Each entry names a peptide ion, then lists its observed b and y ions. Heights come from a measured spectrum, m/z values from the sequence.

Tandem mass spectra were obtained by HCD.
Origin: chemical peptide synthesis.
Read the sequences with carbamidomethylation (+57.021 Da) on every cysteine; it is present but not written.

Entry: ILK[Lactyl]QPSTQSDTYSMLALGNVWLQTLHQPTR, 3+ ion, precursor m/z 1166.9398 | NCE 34
```text
m=175.119;h=20 y1
m=227.175;h=18 b2
m=373.219;h=64 y3
m=427.292;h=100 b3
m=501.278;h=32 y4
m=555.350;h=16 b4
m=638.337;h=46 y5
m=640.349;h=8 y10(2+)
m=751.421;h=17 y6
m=831.957;h=6 y14(2+)
m=840.483;h=4 b7
m=852.469;h=27 y7
m=867.476;h=5 y15(2+)
m=980.527;h=37 y8
m=1093.611;h=37 y9
m=1266.139;h=5 y22(2+)
m=1279.691;h=48 y10
m=1378.759;h=14 y11
m=1472.735;h=18 y26(2+)
m=1492.802;h=11 y12
m=1549.823;h=51 y13
m=1662.907;h=24 y14
m=1733.945;h=24 y15
m=1847.029;h=8 y16
```

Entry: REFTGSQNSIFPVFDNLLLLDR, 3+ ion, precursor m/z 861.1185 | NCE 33
```text
m=175.119;h=45 y1
m=290.146;h=7 y2
m=403.230;h=12 y3
m=433.219;h=4 b3
m=460.715;h=8 b8(2+)
m=504.231;h=21 b9(2+)
m=516.314;h=13 y4
m=534.267;h=7 b4
m=591.289;h=11 b5
m=629.398;h=13 y5
m=657.874;h=12 y11(2+)
m=678.321;h=9 b6
m=731.409;h=11 y12(2+)
m=742.482;h=7 y6
m=806.379;h=24 b7
m=856.525;h=32 y7
m=920.422;h=9 b8
m=920.437;h=9 b16(2+)
m=971.552;h=20 y8
m=1007.454;h=44 b9
m=1118.620;h=55 y9
m=1120.538;h=50 b10
m=1217.689;h=18 y10
m=1267.607;h=31 b11
m=1314.742;h=100 y11
m=1461.810;h=34 y12
```

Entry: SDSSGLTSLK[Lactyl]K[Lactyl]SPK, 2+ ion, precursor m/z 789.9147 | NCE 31
```text
m=147.113;h=19 y1
m=203.066;h=54 b2
m=244.166;h=25 y2
m=290.098;h=18 b3
m=331.198;h=54 y3
m=377.130;h=13 b4
m=434.152;h=47 b5
m=466.277;h=3 y7(2+)
m=516.800;h=8 y8(2+)
m=531.314;h=41 y4
m=547.236;h=11 b6
m=668.336;h=2 b12(2+)
m=688.885;h=3 y12(2+)
m=731.430;h=32 y5
m=735.316;h=7 b8
m=746.399;h=38 y13(2+)
m=844.514;h=27 y6
m=848.400;h=4 b9
m=931.546;h=100 y7
m=1032.594;h=79 y8
m=1145.678;h=20 y9
m=1202.699;h=42 y10
m=1289.731;h=14 y11
m=1335.664;h=4 b12
m=1376.763;h=6 y12
```

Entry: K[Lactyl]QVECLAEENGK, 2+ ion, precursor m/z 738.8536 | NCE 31
```text
m=147.113;h=40 y1
m=204.134;h=35 y2
m=318.177;h=32 y3
m=329.182;h=100 b2
m=428.250;h=49 b3
m=447.220;h=25 y4
m=557.293;h=7 b4
m=574.766;h=13 y10(2+)
m=576.262;h=30 y5
m=580.269;h=3 b9(2+)
m=637.290;h=4 b10(2+)
m=647.299;h=39 y6
m=760.384;h=11 y7
m=901.445;h=2 b7
m=1159.530;h=4 b9
m=1330.594;h=2 b11
```

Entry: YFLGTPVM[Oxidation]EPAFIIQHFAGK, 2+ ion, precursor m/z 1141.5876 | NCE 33
```text
m=147.113;h=5 y1
m=204.134;h=19 y2
m=275.171;h=23 y3
m=311.139;h=85 b2
m=422.240;h=36 y4
m=424.223;h=10 b3
m=481.245;h=14 b4
m=559.299;h=56 y5
m=614.846;h=12 y11(2+)
m=687.357;h=32 y6
m=800.441;h=37 y7
m=850.945;h=16 y15(2+)
m=913.525;h=21 y8
m=1060.594;h=17 y9
m=1131.631;h=11 y10
m=1228.684;h=100 y11
m=1357.726;h=21 y12
m=1700.883;h=15 y15
```

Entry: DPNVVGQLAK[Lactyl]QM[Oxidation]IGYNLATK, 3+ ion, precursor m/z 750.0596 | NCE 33
```text
m=147.113;h=25 y1
m=213.087;h=31 b2
m=248.160;h=28 y2
m=319.198;h=27 y3
m=327.130;h=45 b3
m=426.198;h=64 b4
m=432.282;h=14 y4
m=440.250;h=6 y8(2+)
m=525.267;h=34 b5
m=546.325;h=13 y5
m=547.796;h=6 b10(2+)
m=582.288;h=7 b6
m=677.855;h=8 y11(2+)
m=685.343;h=5 b12(2+)
m=709.388;h=16 y6
m=710.347;h=28 b7
m=766.409;h=100 y7
m=823.431;h=31 b8
m=879.493;h=48 y8
m=894.468;h=32 b9
m=1026.529;h=33 y9
m=1094.584;h=10 b10
m=1154.587;h=16 y10
m=1222.643;h=5 b11
m=1354.703;h=7 y11
m=1369.678;h=5 b12
```

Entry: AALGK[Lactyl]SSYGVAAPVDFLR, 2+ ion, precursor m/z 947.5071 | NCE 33
```text
m=143.081;h=5 b2
m=175.119;h=39 y1
m=256.166;h=14 b3
m=288.203;h=9 y2
m=313.187;h=7 b4
m=435.271;h=53 y3
m=513.303;h=16 b5
m=550.298;h=9 y4
m=600.335;h=4 b6
m=746.420;h=86 y6
m=817.457;h=49 y7
m=850.430;h=4 b8
m=888.494;h=89 y8
m=987.562;h=26 y9
m=1044.584;h=100 y10
m=1207.647;h=43 y11
m=1294.679;h=62 y12
m=1381.711;h=92 y13
m=1581.827;h=7 y14
m=1638.849;h=12 y15
```

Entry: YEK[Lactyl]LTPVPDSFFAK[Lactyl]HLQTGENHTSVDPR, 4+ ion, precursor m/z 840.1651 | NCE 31
```text
m=175.119;h=5 y1
m=272.172;h=100 y2
m=293.113;h=2 b2
m=387.199;h=1 y3
m=402.711;h=1 b6(2+)
m=486.267;h=1 y4
m=493.229;h=21 b3
m=527.749;h=1 y9(2+)
m=556.260;h=1 y10(2+)
m=573.299;h=2 y5
m=606.313;h=2 b4
m=621.310;h=1 y16(3+)
m=674.347;h=2 y6
m=675.335;h=1 b11(2+)
m=707.361;h=3 b5
m=719.355;h=1 y18(3+)
m=795.885;h=1 y14(2+)
m=804.414;h=1 b6
m=811.406;h=1 y7
m=819.059;h=3 y21(3+)
m=895.943;h=1 y15(2+)
m=918.116;h=1 y24(3+)
m=931.461;h=1 y16(2+)
m=1004.995;h=1 y17(2+)
m=1029.496;h=1 b26(3+)
m=1054.491;h=1 y9
m=1078.530;h=1 y18(2+)
m=1111.513;h=1 y10
m=1115.562;h=1 b9
m=1122.046;h=1 y19(2+)
m=1179.559;h=1 y20(2+)
m=1212.560;h=1 y11
m=1228.085;h=6 y21(2+)
m=1277.620;h=1 y22(2+)
m=1340.619;h=1 y12
m=1376.670;h=1 y24(2+)
m=1453.703;h=1 y13
m=1590.762;h=1 y14
m=1790.878;h=1 y15
```

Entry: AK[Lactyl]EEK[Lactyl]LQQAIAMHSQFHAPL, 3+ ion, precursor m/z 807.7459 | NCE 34
```text
m=229.155;h=100 y2
m=272.160;h=77 b2
m=300.192;h=9 y3
m=401.203;h=29 b3
m=530.246;h=9 b4
m=730.362;h=8 b5
m=936.469;h=8 y8
m=1067.509;h=18 y9
m=1138.546;h=20 y10
m=1175.597;h=9 y19(2+)
m=1251.630;h=12 y11
m=1322.667;h=14 y12
```

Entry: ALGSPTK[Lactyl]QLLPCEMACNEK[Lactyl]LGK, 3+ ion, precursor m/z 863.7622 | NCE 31
```text
m=147.113;h=33 y1
m=185.128;h=29 b2
m=204.134;h=100 y2
m=242.150;h=16 b3
m=317.218;h=47 y3
m=329.182;h=26 b4
m=364.203;h=5 b7(2+)
m=428.232;h=17 b8(2+)
m=484.774;h=7 b9(2+)
m=517.334;h=26 y4
m=527.282;h=37 b6
m=646.377;h=15 y5
m=727.398;h=14 b7
m=760.420;h=35 y6
m=855.457;h=46 b8
m=968.541;h=58 b9
m=972.455;h=1 b17(2+)
m=991.488;h=2 y8
m=1081.625;h=65 b10
m=1137.034;h=1 b19(2+)
m=1178.678;h=2 b11
m=1193.576;h=1 b20(2+)
m=1508.654;h=2 y12
```